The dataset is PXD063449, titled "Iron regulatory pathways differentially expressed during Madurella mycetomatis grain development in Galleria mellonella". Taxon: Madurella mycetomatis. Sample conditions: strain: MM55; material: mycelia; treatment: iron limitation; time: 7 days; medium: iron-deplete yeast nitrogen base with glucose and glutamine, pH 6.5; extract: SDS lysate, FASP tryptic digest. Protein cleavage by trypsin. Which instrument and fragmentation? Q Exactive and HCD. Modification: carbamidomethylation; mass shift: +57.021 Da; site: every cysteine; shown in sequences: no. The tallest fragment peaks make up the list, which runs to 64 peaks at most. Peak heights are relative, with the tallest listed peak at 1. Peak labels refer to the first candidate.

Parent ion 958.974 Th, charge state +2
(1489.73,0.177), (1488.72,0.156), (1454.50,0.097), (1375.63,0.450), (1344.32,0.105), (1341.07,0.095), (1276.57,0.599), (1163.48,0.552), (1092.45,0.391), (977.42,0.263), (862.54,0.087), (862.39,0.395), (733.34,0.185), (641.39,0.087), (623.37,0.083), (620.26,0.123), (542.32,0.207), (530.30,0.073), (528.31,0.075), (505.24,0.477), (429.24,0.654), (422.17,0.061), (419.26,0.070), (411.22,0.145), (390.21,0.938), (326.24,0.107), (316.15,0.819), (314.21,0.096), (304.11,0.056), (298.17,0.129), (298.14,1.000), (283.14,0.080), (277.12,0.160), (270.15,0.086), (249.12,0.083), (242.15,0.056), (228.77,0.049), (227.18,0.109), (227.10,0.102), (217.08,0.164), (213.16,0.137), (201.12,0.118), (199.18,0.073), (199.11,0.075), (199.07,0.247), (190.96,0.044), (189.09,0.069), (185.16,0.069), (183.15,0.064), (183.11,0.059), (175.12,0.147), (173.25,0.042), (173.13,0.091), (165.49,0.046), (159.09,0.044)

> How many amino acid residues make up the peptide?
18 residues in total.

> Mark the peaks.
mz,ion
173.13,int(TV-CO)
175.12,y1
185.16,int(VL-CO)
189.09,a2
199.07,b2-H2O
199.18,int(LI-CO)
201.12,int(TV)
213.16,int(VL)
217.08,b2
227.18,int(LI)
298.14,b3-H2O
314.21,int(TVL)
316.15,b3
326.24,int(VLI)
390.21,y4
411.22,b4-H2O
429.24,b4
505.24,y5
542.32,b5
620.26,y6
623.37,b6-H2O
641.39,b6
733.34,y7
862.39,y8
977.42,y9
1092.45,y10
1163.48,y11
1276.57,y12
1375.63,y13
1488.72,y14
1489.73,y14 M+1

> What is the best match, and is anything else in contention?
1. DTVLIVLADDELDDGSAR, probability 99%